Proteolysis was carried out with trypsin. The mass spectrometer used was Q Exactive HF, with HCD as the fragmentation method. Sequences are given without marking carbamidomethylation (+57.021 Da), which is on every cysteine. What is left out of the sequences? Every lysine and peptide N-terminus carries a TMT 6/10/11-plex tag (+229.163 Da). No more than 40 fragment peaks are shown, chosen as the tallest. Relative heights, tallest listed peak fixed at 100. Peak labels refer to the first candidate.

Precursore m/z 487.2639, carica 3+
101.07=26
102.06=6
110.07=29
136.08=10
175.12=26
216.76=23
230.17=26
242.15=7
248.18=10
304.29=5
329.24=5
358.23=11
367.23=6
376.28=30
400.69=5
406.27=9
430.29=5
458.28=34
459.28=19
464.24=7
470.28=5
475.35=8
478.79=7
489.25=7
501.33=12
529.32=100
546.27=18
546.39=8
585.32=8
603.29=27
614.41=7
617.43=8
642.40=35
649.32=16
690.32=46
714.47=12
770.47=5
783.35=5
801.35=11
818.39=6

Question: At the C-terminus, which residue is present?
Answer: That is arginine (R).

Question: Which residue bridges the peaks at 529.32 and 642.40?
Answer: The gap is 113.08, which matches leucine or isoleucine (L/I), residue mass 113.08.

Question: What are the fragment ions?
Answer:
m/z 175.12: y1 +R
m/z 489.25: y4 +GQE
m/z 546.27: y5 +G
m/z 603.29: y6 +G
m/z 690.32: y7 +S
m/z 818.39: y8 +Q
m/z 329.24: b1 +V
m/z 458.28: b2 +E
m/z 529.32: b3 +A
m/z 642.40: b4 +L
m/z 770.47: b5 +Q
m/z 801.35: y8-NH3
m/z 400.69: y8-H2O^2
m/z 430.29: a2
m/z 501.33: a3
m/z 614.41: a4
m/z 242.15: internal LQ
m/z 101.07: immonium Q
m/z 102.06: immonium E
m/z 230.17: cleaved tag

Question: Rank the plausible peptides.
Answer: VEALQSGGGQER (prob. 99%)

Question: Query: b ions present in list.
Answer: b1, b2, b3, b4 and b5.

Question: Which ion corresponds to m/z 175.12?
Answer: Identity of m/z 175.12: y1 - the last residue (R), charge 1+.

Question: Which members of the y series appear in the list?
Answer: y1, y4, y5, y6, y7 and y8.